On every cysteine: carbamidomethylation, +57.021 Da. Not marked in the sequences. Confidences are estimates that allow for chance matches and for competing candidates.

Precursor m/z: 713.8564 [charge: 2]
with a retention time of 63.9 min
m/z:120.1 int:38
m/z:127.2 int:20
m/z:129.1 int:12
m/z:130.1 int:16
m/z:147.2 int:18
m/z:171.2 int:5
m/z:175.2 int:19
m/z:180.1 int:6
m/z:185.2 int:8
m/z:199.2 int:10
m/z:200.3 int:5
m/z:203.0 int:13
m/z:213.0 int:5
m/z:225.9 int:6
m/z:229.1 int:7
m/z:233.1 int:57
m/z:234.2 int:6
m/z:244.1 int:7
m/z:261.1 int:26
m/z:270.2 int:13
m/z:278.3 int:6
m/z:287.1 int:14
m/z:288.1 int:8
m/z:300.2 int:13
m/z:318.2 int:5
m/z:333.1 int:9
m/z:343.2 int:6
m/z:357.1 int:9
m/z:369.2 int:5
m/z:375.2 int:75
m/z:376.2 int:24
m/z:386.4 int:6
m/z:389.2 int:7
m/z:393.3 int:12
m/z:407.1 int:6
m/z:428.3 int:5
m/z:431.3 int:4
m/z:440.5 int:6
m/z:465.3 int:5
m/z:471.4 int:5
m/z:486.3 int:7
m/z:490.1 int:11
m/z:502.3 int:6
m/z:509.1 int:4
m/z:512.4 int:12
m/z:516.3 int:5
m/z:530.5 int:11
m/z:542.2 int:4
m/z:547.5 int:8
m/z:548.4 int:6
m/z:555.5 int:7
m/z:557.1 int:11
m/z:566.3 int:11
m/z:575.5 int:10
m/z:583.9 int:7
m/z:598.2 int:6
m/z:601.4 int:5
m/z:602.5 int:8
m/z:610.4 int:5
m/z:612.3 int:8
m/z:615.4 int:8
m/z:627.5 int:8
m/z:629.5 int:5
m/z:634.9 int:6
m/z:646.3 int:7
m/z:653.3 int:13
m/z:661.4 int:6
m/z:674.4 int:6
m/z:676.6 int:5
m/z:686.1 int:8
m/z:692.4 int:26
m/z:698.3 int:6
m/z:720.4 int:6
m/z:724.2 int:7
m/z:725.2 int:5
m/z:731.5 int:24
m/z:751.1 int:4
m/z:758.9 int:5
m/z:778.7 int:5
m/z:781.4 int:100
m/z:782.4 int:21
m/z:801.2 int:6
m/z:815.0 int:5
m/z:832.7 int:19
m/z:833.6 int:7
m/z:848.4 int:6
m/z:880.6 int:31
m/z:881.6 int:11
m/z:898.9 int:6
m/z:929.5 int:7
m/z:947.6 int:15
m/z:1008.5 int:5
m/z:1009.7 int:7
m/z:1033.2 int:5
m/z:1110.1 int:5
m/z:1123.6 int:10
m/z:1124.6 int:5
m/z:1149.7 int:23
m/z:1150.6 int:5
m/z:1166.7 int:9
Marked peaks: y1-H2O at 129.1, y1-NH3 at 130.1, y1 at 147.2, a2 at 233.1, b2 or y2-NH3 at 261.1, y2 at 278.3, y3-H2O at 357.1, y3 at 375.2, b3 at 376.2, y4 at 490.1, y10^2 at 583.9, b5-NH3 at 629.5, y5 at 653.3, y7 at 781.4, y7+i at 782.4, y8 at 880.6, y8+i at 881.6, b10 at 1149.7, b10+i at 1150.6, y10 at 1166.7
Candidates:
1. FIDK(carb)VGAYDPMK (probable)
Modifications: carbamylation on K4; Formula: C65H99N15O19S; Monoisotopic mass: 1425.6962 Da; Precursor mass error: +1.4 ppm; Matched intensity: 42%; Bond coverage: 9 of 11; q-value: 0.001; Neutral mass: 1425.698 Da

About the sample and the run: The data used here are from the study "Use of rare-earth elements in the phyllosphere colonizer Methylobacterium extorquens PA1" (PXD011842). The sample was taken from Methylorubrum extorquens PA1. Recorded for this sample: strain: PA1; material: bacterial cells. Proteins were digested with trypsin. MS/MS on Orbitrap Fusion, fragmentation by HCD. MS2 resolution: low (0.5 m/z tolerance).